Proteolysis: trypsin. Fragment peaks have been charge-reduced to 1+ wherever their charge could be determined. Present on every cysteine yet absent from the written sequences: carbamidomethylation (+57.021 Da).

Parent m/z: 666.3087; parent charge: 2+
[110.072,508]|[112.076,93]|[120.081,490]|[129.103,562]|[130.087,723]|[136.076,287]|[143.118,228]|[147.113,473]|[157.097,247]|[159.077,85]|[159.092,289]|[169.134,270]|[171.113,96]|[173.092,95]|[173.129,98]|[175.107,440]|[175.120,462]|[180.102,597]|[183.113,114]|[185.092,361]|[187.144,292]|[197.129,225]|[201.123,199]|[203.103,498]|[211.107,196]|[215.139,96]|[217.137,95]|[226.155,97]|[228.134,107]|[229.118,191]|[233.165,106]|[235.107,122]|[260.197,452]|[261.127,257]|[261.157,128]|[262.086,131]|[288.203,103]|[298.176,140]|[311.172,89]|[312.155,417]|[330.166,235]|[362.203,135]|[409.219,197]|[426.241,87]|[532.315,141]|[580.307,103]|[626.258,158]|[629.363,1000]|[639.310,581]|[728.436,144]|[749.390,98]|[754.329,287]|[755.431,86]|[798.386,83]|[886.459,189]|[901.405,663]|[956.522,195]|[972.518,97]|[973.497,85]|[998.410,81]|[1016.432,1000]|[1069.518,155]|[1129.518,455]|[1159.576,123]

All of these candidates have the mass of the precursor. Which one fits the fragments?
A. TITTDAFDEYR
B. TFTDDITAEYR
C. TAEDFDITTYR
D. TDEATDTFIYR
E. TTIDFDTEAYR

Answer: E

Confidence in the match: confident, 99%
Fragment matches: 1016.432 (y8) | 901.405 (y7) | 639.310 (y5) | 203.103 (b2) | 120.081 (Imm-F) | 175.120 (y1) | 1129.518 (y9) | 175.107 (a2) | 312.155 (internal TID-H2O) | 185.092 (b2-H2O) | 136.076 (Imm-Y) | 330.166 (internal TID) | 409.219 (y3) | 298.176 (b3-H2O)